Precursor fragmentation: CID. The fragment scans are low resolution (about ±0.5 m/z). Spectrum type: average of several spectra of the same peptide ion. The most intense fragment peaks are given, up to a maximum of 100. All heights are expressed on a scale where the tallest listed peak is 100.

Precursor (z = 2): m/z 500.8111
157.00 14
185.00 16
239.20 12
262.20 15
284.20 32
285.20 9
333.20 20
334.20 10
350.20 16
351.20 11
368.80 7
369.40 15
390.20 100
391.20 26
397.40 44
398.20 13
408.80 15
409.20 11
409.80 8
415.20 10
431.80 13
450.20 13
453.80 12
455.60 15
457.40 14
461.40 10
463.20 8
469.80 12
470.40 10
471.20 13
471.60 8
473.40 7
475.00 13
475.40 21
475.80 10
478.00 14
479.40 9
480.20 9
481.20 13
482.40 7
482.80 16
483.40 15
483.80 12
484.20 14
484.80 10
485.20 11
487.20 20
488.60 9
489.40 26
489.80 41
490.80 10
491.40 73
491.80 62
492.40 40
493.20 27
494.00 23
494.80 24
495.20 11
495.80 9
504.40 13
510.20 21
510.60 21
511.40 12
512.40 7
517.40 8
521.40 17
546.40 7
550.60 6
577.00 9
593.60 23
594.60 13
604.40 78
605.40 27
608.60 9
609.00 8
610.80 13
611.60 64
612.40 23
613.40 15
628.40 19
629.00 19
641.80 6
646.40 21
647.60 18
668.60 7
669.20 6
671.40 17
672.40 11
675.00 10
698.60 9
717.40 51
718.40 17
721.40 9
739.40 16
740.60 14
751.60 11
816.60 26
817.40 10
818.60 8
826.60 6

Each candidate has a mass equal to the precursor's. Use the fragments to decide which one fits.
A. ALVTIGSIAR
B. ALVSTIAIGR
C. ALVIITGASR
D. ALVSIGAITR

The answer is C.

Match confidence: 99%
Labelled peaks: y4 = 390.20 | y6 = 604.40 | y5 = 491.40 | b6 = 611.60 | precursor-H2O^2+ = 491.80 | y7 = 717.40 | b4 = 397.40 | b3 = 284.20 | y6 M+1 = 605.40 | y8 = 816.60 | y4 M+1 = 391.20 | b6 M+1 = 612.40 | y3 = 333.20 | y7 M+1 = 718.40 | b8 = 739.40 | a4 = 369.40 | y2 = 262.20 | b4 M+1 = 398.20 | y8 M+1 = 817.40 | y5-H2O = 473.40 | b7 = 668.60 | b9 = 826.60